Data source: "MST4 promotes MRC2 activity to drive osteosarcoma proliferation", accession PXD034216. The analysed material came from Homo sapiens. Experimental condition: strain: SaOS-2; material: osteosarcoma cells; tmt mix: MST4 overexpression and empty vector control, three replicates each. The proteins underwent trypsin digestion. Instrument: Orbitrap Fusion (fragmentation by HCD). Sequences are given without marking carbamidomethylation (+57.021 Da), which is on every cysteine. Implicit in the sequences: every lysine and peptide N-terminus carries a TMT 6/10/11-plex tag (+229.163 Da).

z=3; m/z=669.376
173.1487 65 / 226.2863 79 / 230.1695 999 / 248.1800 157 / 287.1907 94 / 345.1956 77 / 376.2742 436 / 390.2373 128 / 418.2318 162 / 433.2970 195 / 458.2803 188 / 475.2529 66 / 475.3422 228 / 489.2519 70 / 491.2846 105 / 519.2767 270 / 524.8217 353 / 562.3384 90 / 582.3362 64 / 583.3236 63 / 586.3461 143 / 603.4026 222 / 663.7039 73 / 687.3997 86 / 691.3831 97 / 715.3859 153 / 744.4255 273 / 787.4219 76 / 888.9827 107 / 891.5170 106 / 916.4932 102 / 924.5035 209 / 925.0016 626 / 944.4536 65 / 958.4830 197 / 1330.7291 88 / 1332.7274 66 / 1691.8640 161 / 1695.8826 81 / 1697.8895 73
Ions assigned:
mz,ion
376.2742,y_1 +K
433.2970,y_2 +G
562.3384,y_3 +E
691.3831,y_4 +E
524.8217,y_5^2 +K
582.3362,y_6^2 +D
744.4255,y_9^2 +PVQ
287.1907,b_1 +G
418.2318,b_2 +M
519.2767,b_3 +T
958.4830,b_7
787.4219,b_10^2 +KEE
390.2373,a_2
491.2846,a_3
663.7039,precursor-NH3^3
230.1695,intact tag
Plausible peptides: {"GMTPVQDKEEGK": 0.99}
Molecular formula: C78[13C]12H151N18[15N]3O27S; Share of listed intensity explained: 52%; Bonds covered: 9 of 11; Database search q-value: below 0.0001; Taxon: Homo sapiens; Neutral mass: 2005.106 Da; Order not shown by the fragments: P4-Q6